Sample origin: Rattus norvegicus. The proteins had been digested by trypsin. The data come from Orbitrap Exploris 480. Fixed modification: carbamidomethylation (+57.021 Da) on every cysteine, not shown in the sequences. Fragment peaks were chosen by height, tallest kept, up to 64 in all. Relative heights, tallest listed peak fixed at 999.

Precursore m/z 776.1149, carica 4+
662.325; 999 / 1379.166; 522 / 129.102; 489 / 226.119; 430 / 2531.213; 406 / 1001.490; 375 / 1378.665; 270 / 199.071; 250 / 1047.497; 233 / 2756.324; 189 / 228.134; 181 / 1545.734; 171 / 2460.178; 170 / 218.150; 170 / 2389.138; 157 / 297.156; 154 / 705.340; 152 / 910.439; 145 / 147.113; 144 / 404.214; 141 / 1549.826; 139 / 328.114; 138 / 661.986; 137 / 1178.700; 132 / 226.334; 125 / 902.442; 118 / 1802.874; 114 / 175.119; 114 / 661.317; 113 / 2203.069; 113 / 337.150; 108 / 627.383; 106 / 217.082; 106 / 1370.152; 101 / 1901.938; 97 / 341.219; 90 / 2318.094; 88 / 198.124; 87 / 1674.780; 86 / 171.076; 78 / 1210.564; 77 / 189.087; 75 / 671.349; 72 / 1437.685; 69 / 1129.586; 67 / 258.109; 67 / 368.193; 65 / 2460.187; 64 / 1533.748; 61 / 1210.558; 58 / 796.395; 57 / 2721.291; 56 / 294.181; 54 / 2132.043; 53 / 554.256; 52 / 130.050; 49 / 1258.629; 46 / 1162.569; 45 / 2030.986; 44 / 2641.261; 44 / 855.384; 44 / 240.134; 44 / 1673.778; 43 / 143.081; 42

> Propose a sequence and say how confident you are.
#1 ESEPQAAADATEVKESAEEKPKDAADGEAK [0.99]

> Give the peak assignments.
129.102,y1-H2O+
143.081,int AA
147.113,y1+
189.087,a2+
198.124,int PQ-CO
199.071,b2-H2O+
217.082,b2+
218.150,y2+
226.119,int PQ
258.109,int AAD
297.156,int PQA
328.114,b3-H2O+
368.193,int PQAA
404.214,y4+
554.256,int PQAAAD
661.317,y7+
1001.490,y10+
1129.586,y11+
1258.629,y12+
1370.152,y27-NH3++
1378.665,y27++
1379.166,y27++ isotope
1545.734,y15+
1674.780,y16+
1802.874,y17+
1901.938,y18+
2030.986,y19+
2132.043,y20+
2203.069,y21+
2318.094,y22+
2389.138,y23+
2460.178,y24+
2531.213,y25+
2641.261,y26-H2O+
2756.324,y27+
Another precursor seems to contribute: INIYHNTASNTFR, 2+, precursor 775.89. Ions: y1+ 175.119, b2+ 228.134, b3+ 341.219, y7+ 796.395, y8+ 910.439, y9+ 1047.497, y10+ 1210.558, y12+ 1437.685